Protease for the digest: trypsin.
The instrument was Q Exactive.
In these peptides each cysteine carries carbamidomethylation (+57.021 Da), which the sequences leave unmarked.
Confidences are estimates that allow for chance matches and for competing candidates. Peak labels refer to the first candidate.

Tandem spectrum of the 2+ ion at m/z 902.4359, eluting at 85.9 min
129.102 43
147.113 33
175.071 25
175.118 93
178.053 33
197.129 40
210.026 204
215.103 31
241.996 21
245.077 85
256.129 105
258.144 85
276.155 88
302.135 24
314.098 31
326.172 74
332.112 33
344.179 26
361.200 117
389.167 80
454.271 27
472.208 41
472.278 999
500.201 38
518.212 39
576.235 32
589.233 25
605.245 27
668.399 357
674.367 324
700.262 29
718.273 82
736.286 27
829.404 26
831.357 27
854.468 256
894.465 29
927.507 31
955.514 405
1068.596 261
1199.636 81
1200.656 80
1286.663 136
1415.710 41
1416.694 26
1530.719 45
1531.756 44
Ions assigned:
mz,ion
147.113,y1 +K
276.155,y2 +E
472.278,y4 +PV
668.399,y6 +PV
854.468,y8 +GE
955.514,y9 +T
1068.596,y10 +I
1199.636,y11 +M
1286.663,y12 +S
1415.710,y13 +E
1530.719,y14 +D
175.071,b2 +SS
389.167,b4 +VD
518.212,b5 +E
605.245,b6 +S
736.286,b7 +M
129.102,y1-H2O
258.144,y2-H2O
454.271,y4-H2O
256.129,b3-H2O
500.201,b5-H2O
718.273,b7-H2O
831.357,b8-H2O
197.129,PV internal
215.103,VD internal
245.077,DE internal
302.135,SVD internal
314.098,DES-H2O internal
326.172,EPV internal
332.112,DES internal
Candidate sequences:
1. SSVDESMITGEPVPVEK (prob. 0.99)
Modified residues: none
Calculated mass: 1802.8608 Da
Explained intensity: 75%
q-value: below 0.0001
Stretches of unproven order: G10-E11, P12-V13, P14-V15